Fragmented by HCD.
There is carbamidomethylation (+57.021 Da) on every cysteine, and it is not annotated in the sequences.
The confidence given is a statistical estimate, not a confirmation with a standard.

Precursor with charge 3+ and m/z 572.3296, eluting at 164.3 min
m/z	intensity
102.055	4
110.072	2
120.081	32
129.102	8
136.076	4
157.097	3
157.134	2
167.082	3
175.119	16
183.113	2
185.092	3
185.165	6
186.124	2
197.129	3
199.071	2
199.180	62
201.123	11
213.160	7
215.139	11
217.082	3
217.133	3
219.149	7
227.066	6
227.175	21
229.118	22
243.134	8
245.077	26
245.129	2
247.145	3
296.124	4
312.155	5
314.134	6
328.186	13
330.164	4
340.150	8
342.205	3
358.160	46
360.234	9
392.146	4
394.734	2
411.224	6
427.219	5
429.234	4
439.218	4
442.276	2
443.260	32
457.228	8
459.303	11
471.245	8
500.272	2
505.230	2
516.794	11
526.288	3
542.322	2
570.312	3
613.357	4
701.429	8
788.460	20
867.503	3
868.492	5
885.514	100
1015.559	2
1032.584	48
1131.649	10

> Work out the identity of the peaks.
| m/z | ion |
|---|---|
| 175.119 | y1 +R |
| 360.234 | y3 +GK |
| 459.303 | y4 +V |
| 701.429 | y6 +EI |
| 788.460 | y7 +S |
| 394.734 | y7^2 |
| 885.514 | y8 +P |
| 443.260 | y8^2 |
| 1032.584 | y9 +F |
| 516.794 | y9^2 |
| 1131.649 | y10 +V |
| 227.175 | b2 +IL |
| 471.245 | b4 +ED |
| 442.276 | y4-17 |
| 867.503 | y8-18 |
| 868.492 | y8-17 |
| 1015.559 | y9-17 |
| 199.180 | a2 |
| 129.102 | int(VG-28) |
| 157.097 | int(VG) |
| 167.082 | int(PS-18) |
| 185.092 | int(PS) |
| 185.165 | int(LV-28) |
| 186.124 | int(GK) |
| 199.071 | int(SE-18) |
| 201.123 | int(DL-28) |
| 213.160 | int(LV) |
| 215.139 | int(LE-28) |
| 217.082 | int(SE) |
| 217.133 | int(FP-28) |
| 219.149 | int(VF-28) |
| 227.066 | int(ED-18) |
| 229.118 | int(DL) |
| 243.134 | int(LE) |
| 245.077 | int(ED) |
| 245.129 | int(FP) |
| 247.145 | int(VF) |
| 296.124 | int(PSE-18) |
| 312.155 | int(SEI-18) |
| 314.134 | int(PSE) |
| 328.186 | int(DLV) |
| 330.164 | int(SEI) |
| 340.150 | int(LED-18) |
| 358.160 | int(LED) |
| 427.219 | int(PSEI) |
| 429.234 | int(SEIV) |
| 457.228 | int(EDLV) |
| 526.288 | int(PSEIV) |
| 102.055 | imm E |
| 120.081 | imm F |

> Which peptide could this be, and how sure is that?
- ILEDLVFPSEIVGKR | 0.99